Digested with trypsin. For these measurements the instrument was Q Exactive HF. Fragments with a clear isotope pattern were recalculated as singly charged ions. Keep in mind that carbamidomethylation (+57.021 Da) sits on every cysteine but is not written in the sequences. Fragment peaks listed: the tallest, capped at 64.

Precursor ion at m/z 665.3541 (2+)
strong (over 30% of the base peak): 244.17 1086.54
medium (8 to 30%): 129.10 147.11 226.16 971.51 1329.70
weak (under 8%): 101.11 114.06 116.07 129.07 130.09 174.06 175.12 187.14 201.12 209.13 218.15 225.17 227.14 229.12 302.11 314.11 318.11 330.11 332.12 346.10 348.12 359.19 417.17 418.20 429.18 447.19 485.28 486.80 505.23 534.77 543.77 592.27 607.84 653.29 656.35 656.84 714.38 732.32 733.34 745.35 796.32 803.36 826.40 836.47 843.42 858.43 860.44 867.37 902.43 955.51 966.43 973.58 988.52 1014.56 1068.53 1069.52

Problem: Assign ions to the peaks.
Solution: 147.11 y1 +K, 244.17 y2 +P, 359.19 y3 +D, 607.84 y10++, 229.12 b2 +DL, 714.38 b6, 843.42 b7 +E, 971.51 b8 +K, 1086.54 b9 +D, 543.77 b9++, 129.10 y1-H2O, 130.09 y1-NH3, 226.16 y2-H2O, 227.14 y2-NH3, 826.40 b7-NH3, 1068.53 b9-H2O, 1069.52 b9-NH3, 534.77 b9-H2O++, 201.12 a2, 656.35 precursor-H2O++, 656.84 precursor-NH3++, 1329.70 precursor, 101.11 immonium K

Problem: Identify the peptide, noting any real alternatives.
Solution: DLLTRDEKDPK
Confidence in the match: 99%
Other possibilities: none

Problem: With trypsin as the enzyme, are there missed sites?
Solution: The count is 2, after R5 and K8.

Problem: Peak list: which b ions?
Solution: b2, b6, b7, b8 and b9.